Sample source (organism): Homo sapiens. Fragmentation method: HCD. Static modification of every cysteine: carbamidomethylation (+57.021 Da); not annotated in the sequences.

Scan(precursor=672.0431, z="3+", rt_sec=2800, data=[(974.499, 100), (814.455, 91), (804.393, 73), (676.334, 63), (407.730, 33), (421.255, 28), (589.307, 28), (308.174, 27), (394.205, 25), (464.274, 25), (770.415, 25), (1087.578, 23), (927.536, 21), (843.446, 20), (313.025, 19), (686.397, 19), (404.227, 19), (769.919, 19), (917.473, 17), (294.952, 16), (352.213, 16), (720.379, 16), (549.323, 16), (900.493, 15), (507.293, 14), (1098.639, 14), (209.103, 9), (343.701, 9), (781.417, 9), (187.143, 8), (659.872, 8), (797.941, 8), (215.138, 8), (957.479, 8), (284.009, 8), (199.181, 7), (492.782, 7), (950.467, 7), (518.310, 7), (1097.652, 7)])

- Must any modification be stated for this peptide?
  No, none.

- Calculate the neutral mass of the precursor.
  2013.107 Da [(m/z − 1.00728) × 3].

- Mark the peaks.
  404.227 (y4) | 589.307 (y6 +GQ) | 676.334 (y7 +S) | 804.393 (y8 +Q) | 917.473 (y9 +I) | 974.499 (y10 +G) | 1087.578 (y11 +L) | 209.103 (b2 +AH) | 308.174 (b3 +V) | 421.255 (b4 +L) | 518.310 (b5 +P) | 686.397 (b7 +PA) | 343.701 (b7²⁺) | 814.455 (b8 +Q) | 407.730 (b8²⁺) | 927.536 (b9 +I) | 464.274 (b9²⁺) | 1097.652 (b11 +LG) | 549.323 (b11²⁺) | 957.479 (y10-NH3) | 394.205 (internal-PPAQ) | 507.293 (internal-PPAQI)

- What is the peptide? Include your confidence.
  AHVLPPAQILGIQSGQGTAR (near certain)

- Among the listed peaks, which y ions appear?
  y4, y6, y7, y8, y9, y10 and y11.

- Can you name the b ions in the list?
  b2, b3, b4, b5, b7, b8, b9 and b11.

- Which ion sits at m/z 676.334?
  The peak at m/z 676.334 belongs to y7, i.e. the last 7 residues (SGQGTAR), charge 1+.